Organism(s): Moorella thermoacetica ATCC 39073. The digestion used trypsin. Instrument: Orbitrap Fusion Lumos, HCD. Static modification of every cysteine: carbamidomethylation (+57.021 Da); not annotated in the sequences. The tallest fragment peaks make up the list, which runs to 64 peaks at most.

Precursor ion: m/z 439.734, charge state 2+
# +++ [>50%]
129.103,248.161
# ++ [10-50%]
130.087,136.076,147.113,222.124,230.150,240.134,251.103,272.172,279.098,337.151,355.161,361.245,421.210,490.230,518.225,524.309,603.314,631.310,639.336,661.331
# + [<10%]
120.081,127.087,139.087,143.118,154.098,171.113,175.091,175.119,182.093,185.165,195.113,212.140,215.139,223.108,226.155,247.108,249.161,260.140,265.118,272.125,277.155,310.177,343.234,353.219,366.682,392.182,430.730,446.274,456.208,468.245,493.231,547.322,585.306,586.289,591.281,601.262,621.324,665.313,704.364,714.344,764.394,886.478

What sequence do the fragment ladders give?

The precursor ion at m/z 439.734 carries charge 2+, so its neutral mass is 877.453 Da.

y series read C-terminus first; origin at water plus a proton (19.018):
y1 147.113: +128.095 = K
y2 248.161: +101.048 = T
y3 361.245: +113.084 = L/I
y4 524.309: +163.064 = Y
y5 639.336: +115.027 = D
What remains between the final y ion and the whole peptide (MH+)? 239.12 = a stretch that the mass alone does not identify

b fragments, read from the N-terminus, starting with one proton (1.007):
b(n) 240.134: +239.127 = a stretch that the mass alone does not identify
b(n) 355.161: +115.027 = D
b(n) 518.225: +163.064 = Y
b(n) 631.310: +113.085 = L/I
From: last b ion; to: whole peptide (MH+ - H2O); difference: 229.14 = a gap that may be K + T (this step gives no order)

What the steps support is <239.127>DYLTK; they leave the rest open. Read L as L or I.

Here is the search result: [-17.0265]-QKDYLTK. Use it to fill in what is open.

Gap 239.127 -> [-17.0265]-QK (239.127)
The peptide's calculated mass is 877.455 Da.

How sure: 0.99
Matched peaks:
ion	m/z
y(1)-H2O	129.103
y(2)	248.161
y(1)	147.113
y(5)	639.336
y(1)-NH3	130.087
b(3)	355.161
b(4)	518.225
b(2)	240.134
a(4)	490.230
a(5)	603.314
y(3)	361.245
y(4)	524.309
internal DY	279.098
b(3)-H2O	337.151
y(2)-H2O	230.150
Imm-Y	136.076
b(2)-H2O	222.124
b(4)-NH3++	251.103
b(5)	631.310
internal DYL	392.182
b(2)-NH3	223.108
prec-H2O++	430.730
internal YL-CO	249.161
internal DYLT	493.231
internal LT	215.139
a(2)	212.140
y(5)-H2O	621.324
b(6)-H2O	714.344
b(6)++	366.682
y(3)-H2O	343.234
internal YL	277.155